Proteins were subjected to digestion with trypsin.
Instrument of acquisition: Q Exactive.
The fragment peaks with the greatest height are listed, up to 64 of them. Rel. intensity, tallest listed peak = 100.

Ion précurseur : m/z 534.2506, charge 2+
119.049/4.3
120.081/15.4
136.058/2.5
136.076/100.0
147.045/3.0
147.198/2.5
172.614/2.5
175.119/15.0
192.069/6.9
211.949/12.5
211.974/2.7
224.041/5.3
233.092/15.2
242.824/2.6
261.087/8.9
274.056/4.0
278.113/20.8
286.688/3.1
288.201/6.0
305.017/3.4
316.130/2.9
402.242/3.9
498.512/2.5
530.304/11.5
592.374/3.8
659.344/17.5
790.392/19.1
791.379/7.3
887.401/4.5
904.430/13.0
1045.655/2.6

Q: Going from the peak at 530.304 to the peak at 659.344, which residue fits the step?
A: For a gap of 129.040, the match is glutamate (E), with residue mass 129.043.

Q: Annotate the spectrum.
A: Imm-Y at 136.076, y1+ at 175.119, b2-NH3+ at 261.087, b2+ at 278.113, y2+ at 288.201, y3+ at 402.242, y4+ at 530.304, y5+ at 659.344, y6+ at 790.392, y7-NH3+ at 887.401, y7+ at 904.430

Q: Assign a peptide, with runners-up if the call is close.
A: YNMEQNLR (99%)

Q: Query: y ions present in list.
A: y1, y2, y3, y4, y5, y6 and y7.

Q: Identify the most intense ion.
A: The peak at m/z 136.076 comes from Imm-Y, that is, the immonium ion of tyrosine.

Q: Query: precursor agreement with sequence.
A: Theoretical m/z = 534.2506, thus error = +0.1 ppm.